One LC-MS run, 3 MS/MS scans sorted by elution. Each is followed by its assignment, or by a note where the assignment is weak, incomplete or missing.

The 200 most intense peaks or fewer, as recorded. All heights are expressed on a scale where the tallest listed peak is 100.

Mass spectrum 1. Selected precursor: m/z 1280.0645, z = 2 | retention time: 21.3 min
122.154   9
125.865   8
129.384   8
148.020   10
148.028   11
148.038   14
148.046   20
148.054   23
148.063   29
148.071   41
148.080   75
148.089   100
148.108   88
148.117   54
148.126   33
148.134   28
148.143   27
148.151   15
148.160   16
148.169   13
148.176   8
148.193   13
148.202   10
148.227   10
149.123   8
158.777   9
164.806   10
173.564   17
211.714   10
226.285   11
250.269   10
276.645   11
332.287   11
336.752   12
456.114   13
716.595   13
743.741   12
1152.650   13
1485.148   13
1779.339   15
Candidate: no confident match

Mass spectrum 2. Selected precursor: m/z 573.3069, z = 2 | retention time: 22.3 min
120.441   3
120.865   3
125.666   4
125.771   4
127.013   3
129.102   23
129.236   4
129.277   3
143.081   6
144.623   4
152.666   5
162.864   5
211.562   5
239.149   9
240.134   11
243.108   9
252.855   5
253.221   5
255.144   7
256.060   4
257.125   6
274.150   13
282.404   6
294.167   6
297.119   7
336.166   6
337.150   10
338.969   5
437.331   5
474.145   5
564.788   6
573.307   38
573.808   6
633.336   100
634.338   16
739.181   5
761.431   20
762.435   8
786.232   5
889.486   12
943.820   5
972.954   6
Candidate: AANQKPYTPR
Assignment confidence: 90%
Formula: C50H80N16O15
Theoretical neutral mass: 1144.5989 Da
Cleavages seen: 4 of 9
Residues whose order the peaks leave open: P6-R10
Fragment ions: 143.081 (b2), 243.108 (int. NQ), 255.144 (y2-NH3), 257.125 (b3), 564.788 (p-NH3²⁺), 573.307 (p²⁺), 573.808 (p²⁺ M+1), 633.336 (y5), 634.338 (y5 M+1), 761.431 (y6), 762.435 (y6 M+1), 889.486 (y7)

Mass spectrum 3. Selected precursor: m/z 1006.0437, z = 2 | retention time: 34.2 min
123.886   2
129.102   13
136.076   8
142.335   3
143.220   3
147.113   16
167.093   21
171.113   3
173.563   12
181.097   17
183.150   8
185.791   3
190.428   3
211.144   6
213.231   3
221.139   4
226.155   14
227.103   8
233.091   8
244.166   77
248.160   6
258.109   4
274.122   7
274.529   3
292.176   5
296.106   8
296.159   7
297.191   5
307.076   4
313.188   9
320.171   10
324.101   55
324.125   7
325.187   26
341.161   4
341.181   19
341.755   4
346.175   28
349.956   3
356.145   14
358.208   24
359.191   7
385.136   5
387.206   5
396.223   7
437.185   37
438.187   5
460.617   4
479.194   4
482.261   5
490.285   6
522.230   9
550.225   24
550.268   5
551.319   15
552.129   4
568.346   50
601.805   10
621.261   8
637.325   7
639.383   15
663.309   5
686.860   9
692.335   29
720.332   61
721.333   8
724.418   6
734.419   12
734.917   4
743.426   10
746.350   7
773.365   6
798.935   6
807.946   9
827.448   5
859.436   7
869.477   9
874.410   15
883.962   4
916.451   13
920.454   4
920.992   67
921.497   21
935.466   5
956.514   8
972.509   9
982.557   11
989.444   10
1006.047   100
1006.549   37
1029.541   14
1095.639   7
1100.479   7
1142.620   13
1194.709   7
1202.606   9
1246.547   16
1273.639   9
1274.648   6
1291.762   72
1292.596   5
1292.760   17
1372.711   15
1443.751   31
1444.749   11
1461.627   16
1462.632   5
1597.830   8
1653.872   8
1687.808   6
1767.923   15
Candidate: unknown

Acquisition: The protease used was trypsin. Measurements were performed with Orbitrap Fusion as the instrument.